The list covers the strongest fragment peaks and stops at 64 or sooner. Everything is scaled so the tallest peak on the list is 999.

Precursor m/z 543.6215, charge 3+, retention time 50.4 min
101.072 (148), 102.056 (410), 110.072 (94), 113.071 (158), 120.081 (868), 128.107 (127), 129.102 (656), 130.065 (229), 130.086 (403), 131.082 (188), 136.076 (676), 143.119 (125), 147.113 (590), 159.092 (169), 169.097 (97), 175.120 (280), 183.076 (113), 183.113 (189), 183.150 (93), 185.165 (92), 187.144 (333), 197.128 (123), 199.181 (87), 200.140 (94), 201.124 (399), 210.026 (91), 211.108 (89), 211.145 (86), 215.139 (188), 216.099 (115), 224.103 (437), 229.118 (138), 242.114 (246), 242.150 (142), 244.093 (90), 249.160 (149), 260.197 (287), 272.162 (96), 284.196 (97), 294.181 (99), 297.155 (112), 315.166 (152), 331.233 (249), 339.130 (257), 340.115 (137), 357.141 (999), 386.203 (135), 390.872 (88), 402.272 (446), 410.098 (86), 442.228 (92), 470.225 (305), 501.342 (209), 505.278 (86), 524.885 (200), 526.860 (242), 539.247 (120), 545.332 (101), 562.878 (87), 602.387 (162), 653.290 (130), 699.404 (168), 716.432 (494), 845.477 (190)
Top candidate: [Acetyl]-AQDLSNLENTVAALK
Probability: 99%
Modified residues: acetylation on the N-terminus | Intensity explained: 61% | Bonds covered: 11 of 14 | Protein: Leucine zipper transcription factor-like protein 1 (LZTFL1, Q9NQ48) | Residues: 205-219 | Species: Homo sapiens
Ions assigned: {"101.07": "Q immonium", "102.06": "E immonium", "129.10": "y1-H2O", "130.09": "y1-NH3", "147.11": "y1", "183.11": "LS-H2O internal", "201.12": "LS internal", "216.10": "NT internal", "224.10": "b2-H2O", "229.12": "DL internal", "242.11": "b2", "242.15": "VAA internal", "244.09": "QD internal", "260.20": "y2", "272.16": "TVA internal", "297.16": "LSN-H2O internal", "315.17": "LSN internal", "331.23": "y3", "339.13": "b3-H2O", "340.12": "b3-NH3", "357.14": "b3", "386.20": "NTVA internal", "402.27": "y4", "442.23": "a4", "470.23": "b4", "501.34": "y5", "539.25": "b5-H2O", "602.39": "y6", "653.29": "b6-H2O", "699.40": "y7-NH3", "716.43": "y7", "845.48": "y8"}

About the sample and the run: Species of origin: Homo sapiens. Sample conditions: material: ejaculated spermatozoa. The peptides come from proteins digested with trypsin. How were the ions fragmented? By HCD.